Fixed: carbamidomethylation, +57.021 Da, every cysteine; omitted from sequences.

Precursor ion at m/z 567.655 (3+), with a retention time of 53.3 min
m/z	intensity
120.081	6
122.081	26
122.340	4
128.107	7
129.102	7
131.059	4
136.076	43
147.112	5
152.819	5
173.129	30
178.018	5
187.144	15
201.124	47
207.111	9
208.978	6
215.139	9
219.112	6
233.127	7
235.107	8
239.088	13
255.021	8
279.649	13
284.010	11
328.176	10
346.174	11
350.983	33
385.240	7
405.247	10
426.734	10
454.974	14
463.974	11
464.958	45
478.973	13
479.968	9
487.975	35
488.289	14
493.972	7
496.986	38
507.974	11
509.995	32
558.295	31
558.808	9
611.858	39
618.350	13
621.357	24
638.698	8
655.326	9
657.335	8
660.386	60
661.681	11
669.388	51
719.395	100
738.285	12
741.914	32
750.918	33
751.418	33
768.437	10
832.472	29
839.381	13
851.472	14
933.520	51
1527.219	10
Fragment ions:
129.102: y1-H2O
136.076: immonium Y
147.112: y1
173.129: a2
187.144: internal LT-CO
201.124: b2
215.139: internal LT
346.174: b3-H2O
405.247: internal PPPL
558.295: b5
611.858: y11-H2O++
618.350: y5
660.386: y12-H2O++
669.388: y12++
719.395: y6
741.914: y13-H2O++
750.918: y13++
751.418: y13++ isotope
768.437: b7
832.472: y7
851.472: b8-H2O
933.520: y8
Hits:
1. VTYPPPLTLTEQTLK - confident
Calculated mass: 1699.9396 Da | Matched intensity: 56% | Cleavages seen: 8 of 14 | Protein's organism: Homo sapiens | Stretches of unproven order: V1-T2, P6-L7, E11-L14

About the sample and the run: The sample material stems from Homo sapiens. Protease: trypsin. Fragmentation by HCD.